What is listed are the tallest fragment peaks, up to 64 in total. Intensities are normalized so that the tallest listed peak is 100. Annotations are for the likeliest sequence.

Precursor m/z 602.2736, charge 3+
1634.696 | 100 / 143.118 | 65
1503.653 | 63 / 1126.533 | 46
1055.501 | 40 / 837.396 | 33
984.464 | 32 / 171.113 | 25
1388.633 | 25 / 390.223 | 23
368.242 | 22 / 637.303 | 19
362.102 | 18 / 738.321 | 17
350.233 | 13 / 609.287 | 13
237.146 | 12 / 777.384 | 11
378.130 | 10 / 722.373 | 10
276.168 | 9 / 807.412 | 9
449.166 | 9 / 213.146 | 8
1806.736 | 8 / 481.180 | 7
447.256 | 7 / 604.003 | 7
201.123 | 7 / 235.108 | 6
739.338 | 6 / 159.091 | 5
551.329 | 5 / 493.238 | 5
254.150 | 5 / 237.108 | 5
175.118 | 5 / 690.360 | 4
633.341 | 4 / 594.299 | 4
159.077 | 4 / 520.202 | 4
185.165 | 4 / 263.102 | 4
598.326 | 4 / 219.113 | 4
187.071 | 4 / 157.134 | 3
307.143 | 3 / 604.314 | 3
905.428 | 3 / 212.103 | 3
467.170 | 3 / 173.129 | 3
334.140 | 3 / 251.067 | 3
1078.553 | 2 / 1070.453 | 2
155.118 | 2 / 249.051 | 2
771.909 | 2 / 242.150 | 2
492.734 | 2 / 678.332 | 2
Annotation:
ion	m/z
a(2)	143.118
b(2)	171.113
int. FA	219.113
int. DF-CO	235.108
int. DF	263.102
y(2)	307.143
int. DFA	334.140
int. MDD	362.102
int. DDF	378.130
int. DDFA	449.166
y(3)	481.180
y(7)++	492.734
y(4)	609.287
y(10)++	637.303
y(5)	738.321
y(6)	837.396
y(7)	984.464
y(8)	1055.501
y(9)	1126.533
y(11)	1388.633
y(12)	1503.653
y(13)	1634.696
Candidate: AVMDDFAAFVEKC[+71.0371]C[+57.0215]K [90%]
Theoretical neutral mass: 1803.7994 Da
Error: -0.2 ppm
Explained intensity: 68%
Bond coverage: 12 of 14
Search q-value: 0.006
Protein match: Albumin (ALB, P02768)
Species: Homo sapiens
Observed mass: 1803.799 Da
Order not fixed by the main ion series: A1-V2, C14-K15

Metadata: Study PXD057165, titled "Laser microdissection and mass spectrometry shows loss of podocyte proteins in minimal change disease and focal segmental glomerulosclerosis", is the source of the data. The sample was obtained from Homo sapiens. The sample: material: kidney glomeruli (laser-microdissected, FFPE biopsy); clinical group: membranous nephropathy. The protease here was trypsin. Recorded on Q Exactive.